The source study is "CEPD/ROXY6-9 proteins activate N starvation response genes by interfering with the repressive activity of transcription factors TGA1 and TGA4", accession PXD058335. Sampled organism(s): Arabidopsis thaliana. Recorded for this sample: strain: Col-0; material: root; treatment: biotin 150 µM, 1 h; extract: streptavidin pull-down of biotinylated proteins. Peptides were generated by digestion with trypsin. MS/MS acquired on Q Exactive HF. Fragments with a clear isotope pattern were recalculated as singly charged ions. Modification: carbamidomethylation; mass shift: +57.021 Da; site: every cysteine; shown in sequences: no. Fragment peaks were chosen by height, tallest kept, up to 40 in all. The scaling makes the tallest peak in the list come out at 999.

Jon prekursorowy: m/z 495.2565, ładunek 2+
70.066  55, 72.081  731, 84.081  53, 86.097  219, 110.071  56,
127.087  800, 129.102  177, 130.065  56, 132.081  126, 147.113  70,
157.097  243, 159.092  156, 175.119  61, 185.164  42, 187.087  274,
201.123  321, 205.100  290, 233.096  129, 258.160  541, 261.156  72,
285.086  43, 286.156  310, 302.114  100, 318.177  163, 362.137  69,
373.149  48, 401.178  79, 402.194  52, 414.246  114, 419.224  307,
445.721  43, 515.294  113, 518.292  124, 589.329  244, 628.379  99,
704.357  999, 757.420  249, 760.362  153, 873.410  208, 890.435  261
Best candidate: VWDAVTGNK
Match confidence: 99%
Not ruled out: n/a
Molecular formula: C44H68N12O14
Monoisotopic mass: 988.4978 Da
Mass error: +0.7 ppm
Bonds covered: 8 of 8
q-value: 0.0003
Residues the ladder does not order: none
Identified fragments:
70.066  55 ?, 72.081  731 imm. V, 84.081  53 imm. K-NH3, 86.097  219 ?, 110.071  56 ?,
127.087  800 ?, 129.102  177 y1-H2O, 130.065  56 ?, 132.081  126 ?, 147.113  70 y1,
157.097  243 ?, 159.092  156 imm. W, 175.119  61 ?, 185.164  42 ?, 187.087  274 ?,
201.123  321 int VT, 205.100  290 ?, 233.096  129 ?, 258.160  541 a2, 261.156  72 y2,
285.086  43 ?, 286.156  310 b2, 302.114  100 int WD, 318.177  163 y3, 362.137  69 ?,
373.149  48 int WDA, 401.178  79 b3, 402.194  52 y4-NH3, 414.246  114 ?, 419.224  307 y4,
445.721  43 y8 2+, 515.294  113 ?, 518.292  124 y5, 589.329  244 y6, 628.379  99 ?,
704.357  999 y7, 757.420  249 ?, 760.362  153 ?, 873.410  208 y8-NH3, 890.435  261 y8